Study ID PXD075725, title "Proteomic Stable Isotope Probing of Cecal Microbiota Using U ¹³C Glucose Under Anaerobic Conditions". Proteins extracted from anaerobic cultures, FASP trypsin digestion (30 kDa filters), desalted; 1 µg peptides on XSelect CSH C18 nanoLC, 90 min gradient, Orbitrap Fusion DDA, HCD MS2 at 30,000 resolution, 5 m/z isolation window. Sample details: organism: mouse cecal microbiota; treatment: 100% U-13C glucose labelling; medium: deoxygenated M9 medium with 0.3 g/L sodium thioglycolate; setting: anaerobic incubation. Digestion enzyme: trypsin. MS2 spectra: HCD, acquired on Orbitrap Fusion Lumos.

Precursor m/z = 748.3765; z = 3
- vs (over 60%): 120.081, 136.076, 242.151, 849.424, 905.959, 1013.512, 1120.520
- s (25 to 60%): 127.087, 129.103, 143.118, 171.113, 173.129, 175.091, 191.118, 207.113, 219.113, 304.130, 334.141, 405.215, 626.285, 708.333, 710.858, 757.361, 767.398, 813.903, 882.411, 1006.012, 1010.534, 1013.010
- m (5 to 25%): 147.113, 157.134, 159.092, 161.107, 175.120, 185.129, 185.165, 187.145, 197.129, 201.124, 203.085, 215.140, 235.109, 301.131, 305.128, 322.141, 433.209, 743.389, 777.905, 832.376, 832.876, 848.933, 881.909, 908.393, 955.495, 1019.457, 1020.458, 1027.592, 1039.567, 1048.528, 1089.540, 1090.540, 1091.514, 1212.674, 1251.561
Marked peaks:
175.120  y1
908.393  y7
757.361  y12++
813.903  y13++
849.424  y14++
905.959  y15++
955.495  y16++
1013.010  y17++
1048.528  y18++
219.113  b2
334.141  b3
433.209  b4
1019.457  y8-NH3
191.118  a2
405.215  a4
242.151  internal-AIG
120.081  immonium F
136.076  immonium Y
159.092  immonium W
1013.512  y17++ M+1
Candidates: {"FADVLAIGKEYKDETWAMR": 0.99}
PTMs: none; Molecular formula: C102H155N25O30S; Precursor error: -0.7 ppm; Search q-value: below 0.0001; Neutral mass: 2242.108 Da; Residues the ladder does not order: G8-K12, D13-M18